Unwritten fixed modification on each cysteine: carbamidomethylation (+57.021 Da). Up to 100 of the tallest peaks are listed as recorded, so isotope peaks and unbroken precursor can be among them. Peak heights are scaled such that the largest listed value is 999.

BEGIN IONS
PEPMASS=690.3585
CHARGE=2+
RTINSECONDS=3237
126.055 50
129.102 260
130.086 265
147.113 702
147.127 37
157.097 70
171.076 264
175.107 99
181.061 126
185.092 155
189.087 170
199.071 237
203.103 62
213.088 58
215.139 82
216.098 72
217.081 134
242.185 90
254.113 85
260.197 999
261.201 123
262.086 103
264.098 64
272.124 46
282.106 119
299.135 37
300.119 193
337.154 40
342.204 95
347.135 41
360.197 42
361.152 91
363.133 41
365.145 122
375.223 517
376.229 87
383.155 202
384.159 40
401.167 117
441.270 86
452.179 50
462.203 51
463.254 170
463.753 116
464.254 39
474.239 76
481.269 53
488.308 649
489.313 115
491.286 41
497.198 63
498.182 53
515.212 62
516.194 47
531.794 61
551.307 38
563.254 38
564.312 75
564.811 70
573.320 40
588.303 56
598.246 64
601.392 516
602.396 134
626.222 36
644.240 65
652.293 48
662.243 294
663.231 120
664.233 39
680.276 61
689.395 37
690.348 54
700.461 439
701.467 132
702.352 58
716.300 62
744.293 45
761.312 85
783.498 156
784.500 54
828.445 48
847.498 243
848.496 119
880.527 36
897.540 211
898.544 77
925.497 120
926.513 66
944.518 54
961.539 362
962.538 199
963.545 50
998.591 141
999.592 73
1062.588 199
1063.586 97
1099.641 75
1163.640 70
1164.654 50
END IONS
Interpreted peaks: 129.102 [y1-H2O] | 130.086 [y1-NH3] | 147.113 [y1] | 175.107 [internal TT-CO] | 185.092 [internal TT-H2O] | 189.087 [a2] | 199.071 [b2-H2O] | 203.103 [internal TT] | 216.098 [internal TN] | 217.081 [b2] | 242.185 [y2-H2O] | 260.197 [y2] | 261.201 [y2 isotope] | 262.086 [internal NM[Oxidation]] | 300.119 [b3-H2O] | 342.204 [internal ILD] | 360.197 [internal M[Oxidation]VI] | 361.152 [internal NM[Oxidation]V] | 363.133 [internal TNM[Oxidation]] | 375.223 [y3] | 376.229 [y3 isotope] | 401.167 [b4-H2O] | 441.270 [internal VILD] | 462.203 [internal TNM[Oxidation]V] | 474.239 [internal NM[Oxidation]VI] | 481.269 [y8^2] | 488.308 [y4] | 489.313 [y4 isotope] | 515.212 [b5-H2O] | 516.194 [b5-NH3] | 531.794 [y9^2] | 573.320 [y10-H2O^2] | 601.392 [y5] | 602.396 [y5 isotope] | 662.243 [b6-H2O] | 663.231 [b6-NH3] | 664.233 [b6-NH3 isotope] | 700.461 [y6] | 701.467 [y6 isotope] | 761.312 [b7-H2O] | 783.498 [y7-CH4SO] | 784.500 [y7-CH4SO isotope] | 847.498 [y7] | 848.496 [y7 isotope] | 897.540 [y8-CH4SO] | 898.544 [y8-CH4SO isotope] | 944.518 [y8-NH3] | 961.539 [y8] | 962.538 [y8 isotope] | 963.545 [y8 2nd isotope] | 998.591 [y9-CH4SO] | 999.592 [y9-CH4SO isotope] | 1062.588 [y9] | 1063.586 [y9 isotope] | 1099.641 [y10-CH4SO] | 1163.640 [y10]
Peptide call: ESTTNM[Oxidation]VILDIK (99%)
Modified residues: oxidation on M6; Chemical formula: C58H102N14O22S; Monoisotopic mass: 1378.7014 Da; Explained intensity: 76%; Bond coverage: 10 of 11; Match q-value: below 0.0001; Measured neutral mass: 1378.702 Da; Stretches of unproven order: E1-S2

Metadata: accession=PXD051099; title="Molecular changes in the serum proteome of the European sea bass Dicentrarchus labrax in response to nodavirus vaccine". organism=Dicentrarchus labrax. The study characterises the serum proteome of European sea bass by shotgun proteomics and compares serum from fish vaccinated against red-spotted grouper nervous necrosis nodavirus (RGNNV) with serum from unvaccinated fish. Sample details: material: blood serum. Peptides were produced with trypsin as the protease. Note that the instrument was Orbitrap Exploris 480.